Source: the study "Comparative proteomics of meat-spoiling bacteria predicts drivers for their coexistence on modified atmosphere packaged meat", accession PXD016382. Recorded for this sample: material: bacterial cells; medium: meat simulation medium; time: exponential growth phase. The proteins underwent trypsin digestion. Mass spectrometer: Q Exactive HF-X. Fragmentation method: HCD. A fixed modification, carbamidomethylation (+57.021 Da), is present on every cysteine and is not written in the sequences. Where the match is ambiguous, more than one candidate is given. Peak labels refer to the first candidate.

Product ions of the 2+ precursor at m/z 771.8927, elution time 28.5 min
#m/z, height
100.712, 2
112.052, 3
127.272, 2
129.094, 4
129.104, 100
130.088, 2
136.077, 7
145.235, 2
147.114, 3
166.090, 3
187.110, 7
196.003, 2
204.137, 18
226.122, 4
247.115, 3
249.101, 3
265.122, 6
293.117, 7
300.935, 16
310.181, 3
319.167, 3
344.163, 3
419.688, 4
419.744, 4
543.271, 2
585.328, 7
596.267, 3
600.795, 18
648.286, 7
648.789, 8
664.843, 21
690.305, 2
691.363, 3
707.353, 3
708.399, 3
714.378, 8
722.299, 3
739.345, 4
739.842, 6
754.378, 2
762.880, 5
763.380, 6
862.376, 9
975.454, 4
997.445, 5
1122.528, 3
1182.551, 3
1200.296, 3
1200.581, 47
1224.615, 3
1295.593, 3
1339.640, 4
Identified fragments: [(147.114, "y1 +K"), (204.137, "y2 +G"), (319.167, "y3 +D"), (596.267, "y5 +NY"), (862.376, "y7 +HE"), (975.454, "y8 +I"), (1200.581, "y10 +PQ"), (600.795, "y10^2"), (664.843, "y11^2 +K"), (714.378, "y12^2 +V"), (1224.615, "b10"), (1339.640, "b11 +D"), (129.104, "y1-H2O"), (130.088, "y1-NH3"), (543.271, "y9-H2O^2"), (1182.551, "y10-H2O"), (187.110, "a2"), (762.880, "precursor-H2O^2"), (763.380, "precursor-NH3^2"), (226.122, "internal-PQ"), (136.077, "Y immonium")]
Proposed peptide: DVKPQIHENYDGK, probability 99%
Calculated mass: 1541.7474 Da
Precursor error: +15.2 ppm
Share of listed intensity explained: 68%
Cleavages seen: 9 of 12
Observed mass: 1541.771 Da
Residues the ladder does not order: P4-Q5, H7-E8, N9-Y10